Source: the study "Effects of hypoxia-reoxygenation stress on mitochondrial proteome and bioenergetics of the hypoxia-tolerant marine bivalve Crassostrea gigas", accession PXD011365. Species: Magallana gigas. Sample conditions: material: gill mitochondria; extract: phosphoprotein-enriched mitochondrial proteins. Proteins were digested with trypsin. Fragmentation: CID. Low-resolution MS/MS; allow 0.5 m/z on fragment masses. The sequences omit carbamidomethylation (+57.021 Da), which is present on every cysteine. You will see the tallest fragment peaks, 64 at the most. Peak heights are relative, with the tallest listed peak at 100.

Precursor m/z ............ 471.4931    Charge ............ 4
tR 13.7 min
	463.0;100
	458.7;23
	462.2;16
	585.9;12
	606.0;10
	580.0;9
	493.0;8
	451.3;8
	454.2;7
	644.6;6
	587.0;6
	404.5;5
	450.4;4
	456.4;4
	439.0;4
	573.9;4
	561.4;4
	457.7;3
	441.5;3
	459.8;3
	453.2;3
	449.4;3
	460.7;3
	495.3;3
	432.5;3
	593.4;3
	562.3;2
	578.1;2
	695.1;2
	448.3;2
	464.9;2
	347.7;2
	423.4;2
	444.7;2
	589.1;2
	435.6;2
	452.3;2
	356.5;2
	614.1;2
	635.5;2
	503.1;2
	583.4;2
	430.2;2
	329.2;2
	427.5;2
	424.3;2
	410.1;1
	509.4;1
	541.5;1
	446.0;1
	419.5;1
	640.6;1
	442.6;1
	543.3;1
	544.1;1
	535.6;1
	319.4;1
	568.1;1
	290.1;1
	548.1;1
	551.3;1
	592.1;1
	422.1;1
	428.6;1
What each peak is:
y4: 448.3
y9^2: 493.0
b4: 495.3
y5: 561.4
y16^3: 585.9
Best match: KNDHTDSTPPTKLETAK (almost certain)
PTMs: none | Molecular formula: C79H131N23O30 | Precursor mass error: +0.0 ppm | Explained intensity: 9% | Backbone bonds with an ion: 5 of 16 | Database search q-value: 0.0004 | Species: Magallana gigas | Precursor neutral mass: 1881.943 Da